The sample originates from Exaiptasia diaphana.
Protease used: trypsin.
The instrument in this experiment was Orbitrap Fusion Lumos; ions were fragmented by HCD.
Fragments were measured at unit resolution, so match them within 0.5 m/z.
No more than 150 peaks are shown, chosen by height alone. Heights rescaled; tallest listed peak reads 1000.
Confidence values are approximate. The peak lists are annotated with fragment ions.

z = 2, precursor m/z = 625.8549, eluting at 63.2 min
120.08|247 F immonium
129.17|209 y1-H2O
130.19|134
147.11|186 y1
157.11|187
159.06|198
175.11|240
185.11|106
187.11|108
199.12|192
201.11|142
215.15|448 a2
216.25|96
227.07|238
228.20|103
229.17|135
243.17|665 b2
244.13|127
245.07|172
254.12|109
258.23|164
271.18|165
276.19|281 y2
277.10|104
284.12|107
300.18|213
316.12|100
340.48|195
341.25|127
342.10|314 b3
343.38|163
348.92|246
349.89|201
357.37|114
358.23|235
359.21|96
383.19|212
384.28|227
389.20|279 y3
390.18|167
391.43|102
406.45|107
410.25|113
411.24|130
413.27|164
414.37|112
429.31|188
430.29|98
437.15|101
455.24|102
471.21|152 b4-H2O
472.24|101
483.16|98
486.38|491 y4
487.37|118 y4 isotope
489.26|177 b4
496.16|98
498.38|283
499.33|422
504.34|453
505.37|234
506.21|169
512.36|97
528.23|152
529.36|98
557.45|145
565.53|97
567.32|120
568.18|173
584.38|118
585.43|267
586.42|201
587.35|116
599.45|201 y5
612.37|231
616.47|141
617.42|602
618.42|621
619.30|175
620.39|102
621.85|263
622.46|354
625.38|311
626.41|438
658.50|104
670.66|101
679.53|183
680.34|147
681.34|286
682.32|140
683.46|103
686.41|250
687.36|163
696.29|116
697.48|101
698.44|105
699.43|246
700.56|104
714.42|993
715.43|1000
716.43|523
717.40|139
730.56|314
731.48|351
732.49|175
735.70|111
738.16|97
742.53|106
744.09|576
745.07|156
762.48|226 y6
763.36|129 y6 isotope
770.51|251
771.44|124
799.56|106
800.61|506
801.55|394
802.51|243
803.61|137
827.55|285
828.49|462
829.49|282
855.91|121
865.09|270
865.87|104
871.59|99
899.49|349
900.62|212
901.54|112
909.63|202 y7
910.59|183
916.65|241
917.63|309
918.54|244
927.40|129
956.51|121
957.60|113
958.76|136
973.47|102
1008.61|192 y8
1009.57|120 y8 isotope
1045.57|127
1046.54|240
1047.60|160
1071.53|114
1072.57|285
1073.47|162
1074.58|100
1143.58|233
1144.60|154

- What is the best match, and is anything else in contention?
  IEVFYLPLEK
ID confidence: secure, 99%

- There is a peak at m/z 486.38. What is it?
  The peak at m/z 486.38 comes from y4, that is, the last 4 residues (PLEK), charge 1+.

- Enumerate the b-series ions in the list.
  b2, b3 and b4.